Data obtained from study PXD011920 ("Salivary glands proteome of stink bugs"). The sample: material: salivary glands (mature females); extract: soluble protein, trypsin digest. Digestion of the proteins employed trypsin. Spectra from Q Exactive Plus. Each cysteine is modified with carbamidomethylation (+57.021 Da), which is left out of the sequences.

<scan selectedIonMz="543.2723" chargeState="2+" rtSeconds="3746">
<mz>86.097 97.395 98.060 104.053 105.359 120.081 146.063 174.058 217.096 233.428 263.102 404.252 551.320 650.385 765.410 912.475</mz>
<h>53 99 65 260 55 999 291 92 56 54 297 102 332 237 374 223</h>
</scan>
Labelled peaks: Imm-F 120.081 | y7 765.410 | y5 551.320 | FD internal 263.102 | a1 146.063 | Imm-M 104.053 | y6 650.385 | y8 912.475 | y4 404.252 | b1 174.058 | Imm-L/I 86.097
Leading candidate: (ac)-MFDVFGSLK
Chance of being right: 99%
Runners-up: none close
Molecular formula: C51H76N10O14S; Theoretical neutral mass: 1084.5263 Da; Precursor error: +3.4 ppm; Bonds covered: 5 of 8; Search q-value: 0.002; Stretches of unproven order: G6-K9